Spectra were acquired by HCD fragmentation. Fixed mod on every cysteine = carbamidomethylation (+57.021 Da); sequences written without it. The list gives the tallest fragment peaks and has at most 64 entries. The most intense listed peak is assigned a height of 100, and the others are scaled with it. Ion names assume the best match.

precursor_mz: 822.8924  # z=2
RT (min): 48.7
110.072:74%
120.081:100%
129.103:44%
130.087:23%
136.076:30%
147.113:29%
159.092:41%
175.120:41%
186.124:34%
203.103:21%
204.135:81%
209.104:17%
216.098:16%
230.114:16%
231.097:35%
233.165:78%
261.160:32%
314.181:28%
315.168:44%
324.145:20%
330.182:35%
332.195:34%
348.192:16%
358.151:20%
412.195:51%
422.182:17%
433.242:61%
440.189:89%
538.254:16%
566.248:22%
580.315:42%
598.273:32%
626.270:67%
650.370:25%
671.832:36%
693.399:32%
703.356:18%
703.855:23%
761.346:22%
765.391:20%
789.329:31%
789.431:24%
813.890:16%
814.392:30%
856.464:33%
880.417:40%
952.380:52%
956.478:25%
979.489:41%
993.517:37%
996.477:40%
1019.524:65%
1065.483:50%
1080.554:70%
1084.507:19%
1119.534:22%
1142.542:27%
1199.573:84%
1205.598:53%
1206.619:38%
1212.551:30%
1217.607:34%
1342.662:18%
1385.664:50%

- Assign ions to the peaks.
  147.113 (y1 +K) | 204.135 (y2 +G) | 332.195 (y3 +Q) | 433.242 (y4 +T) | 580.315 (y5 +F) | 693.399 (y6 +L) | 856.464 (y7 +Y) | 1019.524 (y8 +Y) | 1205.598 (y9 +W) | 1342.662 (y10 +H) | 671.832 (y10²⁺) | 440.189 (b5) | 626.270 (b6 +W) | 789.329 (b7 +Y) | 1065.483 (b9 +YL) | 1212.551 (b10 +F) | 129.103 (y1-H2O) | 130.087 (y1-NH3) | 186.124 (y2-H2O) | 314.181 (y3-H2O) | 315.168 (y3-NH3) | 422.182 (b5-H2O) | 412.195 (a5) | 598.273 (a6) | 813.890 (precursor-H2O²⁺) | 814.392 (precursor-NH3²⁺) | 209.104 (internal-AH) | 216.098 (internal-SGA) | 230.114 (internal-TQ) | 233.165 (internal-LF-CO) | 261.160 (internal-LF) | 324.145 (internal-HW) | 110.072 (imm H) | 120.081 (imm F) | 136.076 (imm Y) | 159.092 (imm W)

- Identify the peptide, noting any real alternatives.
  SSGAHWYYLFTQGK
Assignment confidence: 90%
Other candidates: none